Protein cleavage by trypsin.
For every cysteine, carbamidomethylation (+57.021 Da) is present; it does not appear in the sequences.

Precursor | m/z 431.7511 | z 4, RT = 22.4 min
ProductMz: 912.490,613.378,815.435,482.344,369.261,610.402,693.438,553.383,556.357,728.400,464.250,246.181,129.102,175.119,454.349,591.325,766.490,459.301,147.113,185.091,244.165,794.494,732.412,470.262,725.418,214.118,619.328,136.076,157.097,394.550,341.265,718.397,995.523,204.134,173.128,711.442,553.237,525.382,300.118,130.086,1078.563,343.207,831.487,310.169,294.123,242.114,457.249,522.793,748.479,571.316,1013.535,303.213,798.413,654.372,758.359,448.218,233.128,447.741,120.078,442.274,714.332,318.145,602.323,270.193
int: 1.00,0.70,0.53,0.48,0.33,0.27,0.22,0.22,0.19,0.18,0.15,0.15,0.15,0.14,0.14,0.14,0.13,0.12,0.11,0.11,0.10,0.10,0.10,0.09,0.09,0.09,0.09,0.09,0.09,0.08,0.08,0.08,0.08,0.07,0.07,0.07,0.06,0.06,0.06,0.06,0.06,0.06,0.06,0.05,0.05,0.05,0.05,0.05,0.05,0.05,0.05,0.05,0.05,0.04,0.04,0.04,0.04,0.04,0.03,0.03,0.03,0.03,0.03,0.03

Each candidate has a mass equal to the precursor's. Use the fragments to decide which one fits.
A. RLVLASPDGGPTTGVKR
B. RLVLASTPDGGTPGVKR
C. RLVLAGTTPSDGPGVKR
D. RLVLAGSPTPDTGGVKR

Answer C: RLVLAGTTPSDGPGVKR. Matched b and y ions stand at 7 for A, 8 for B, 15 for C and 10 for D.

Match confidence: 99%
Assignments:
175.119 → y1
303.213 → y2
459.301 → y4
556.357 → y5
613.378 → y6
728.400 → y7
815.435 → y8
912.490 → y9
1013.535 → y10
270.193 → b2
369.261 → b3
482.344 → b4
553.383 → b5
610.402 → b6
711.442 → b7
442.274 → y4-17
798.413 → y8-17
447.741 → y9-18(2+)
995.523 → y10-18
693.438 → b7-18
794.494 → b8-18
341.265 → a3
454.349 → a4
129.102 → GV-28 internal
157.097 → GV internal
185.091 → PS internal
300.118 → PSD internal